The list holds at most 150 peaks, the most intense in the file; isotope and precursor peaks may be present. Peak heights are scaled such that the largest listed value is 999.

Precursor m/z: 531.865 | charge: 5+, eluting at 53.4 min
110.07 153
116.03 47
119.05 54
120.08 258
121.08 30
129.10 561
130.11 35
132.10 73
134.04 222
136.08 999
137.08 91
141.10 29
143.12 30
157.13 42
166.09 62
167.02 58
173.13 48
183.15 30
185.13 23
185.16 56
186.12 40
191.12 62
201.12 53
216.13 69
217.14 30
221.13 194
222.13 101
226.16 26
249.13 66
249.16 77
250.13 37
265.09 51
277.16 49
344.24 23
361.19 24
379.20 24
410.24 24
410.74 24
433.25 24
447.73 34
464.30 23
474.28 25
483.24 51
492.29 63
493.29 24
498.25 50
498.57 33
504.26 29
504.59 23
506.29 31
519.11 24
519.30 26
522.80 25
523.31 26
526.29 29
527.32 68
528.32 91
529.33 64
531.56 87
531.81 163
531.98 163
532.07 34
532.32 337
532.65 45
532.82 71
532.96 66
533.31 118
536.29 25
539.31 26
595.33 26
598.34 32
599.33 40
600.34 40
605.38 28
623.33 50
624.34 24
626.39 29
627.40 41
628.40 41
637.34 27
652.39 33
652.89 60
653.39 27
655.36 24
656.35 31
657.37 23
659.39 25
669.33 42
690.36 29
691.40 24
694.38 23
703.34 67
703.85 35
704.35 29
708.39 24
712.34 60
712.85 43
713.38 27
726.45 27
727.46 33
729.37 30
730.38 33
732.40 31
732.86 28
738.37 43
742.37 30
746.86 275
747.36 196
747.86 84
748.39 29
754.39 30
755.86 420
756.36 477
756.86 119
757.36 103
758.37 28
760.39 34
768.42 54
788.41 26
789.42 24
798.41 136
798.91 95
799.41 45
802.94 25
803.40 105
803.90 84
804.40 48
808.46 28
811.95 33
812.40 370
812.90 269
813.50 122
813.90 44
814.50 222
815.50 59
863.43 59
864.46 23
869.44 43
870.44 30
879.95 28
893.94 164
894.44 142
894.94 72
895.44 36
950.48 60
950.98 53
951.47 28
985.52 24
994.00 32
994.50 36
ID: AFKKDTGDTRESSSIYISKYLMD (confidence 90%)
Matched intensity: 49%
Protein's organism: Homo sapiens
Measured neutral mass: 2654.289 Da
Residues the ladder does not order: A1-G7, T9-S13, K19-L21
Matched peaks: y1-H2O at 116.03; imm F at 120.08; imm F+i at 121.08; y1 at 134.04; imm Y at 136.08; imm Y+i at 137.08; internal SI-CO at 173.13; a2 at 191.12; internal SI at 201.12; internal SK at 216.13; internal IY-CO at 249.16; y2 at 265.09; internal IY at 277.16; internal KYLM at 536.29; y5 at 669.33; b13-H2O(2+) at 703.34; b13-H2O(2+)+i at 703.85; b13-H2O(2+)+2i at 704.35; b13(2+) at 712.34; b13(2+)+i at 712.85; b7-H2O at 730.38; b14-H2O(2+) at 746.86; b14-H2O(2+)+i at 747.36; b14-H2O(2+)+2i at 747.86; b7 at 748.39; b14(2+) at 755.86; y6 at 756.36; y6+i at 757.36; y6+2i at 758.37; b15-H2O(2+) at 803.40; b15-H2O(2+)+i at 803.90; b15-H2O(2+)+2i at 804.40; b15(2+) at 812.40; b15(2+)+i at 812.90; b8 at 863.43; y7 at 869.44; y7+i at 870.44; b16(2+) at 893.94; b16(2+)+i at 894.44; b16(2+)+2i at 894.94; b16(2+)+3i at 895.44; b17(2+) at 950.48; b17(2+)+i at 950.98; b18(2+) at 994.00; b18(2+)+i at 994.50

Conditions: The study's record names Escherichia coli and Homo sapiens. Experimental condition: strain: A549; material: cells. The spectra come from peptides that were not subjected to protease digestion. For these measurements the instrument was Orbitrap Exploris 480 and fragmentation was done by HCD.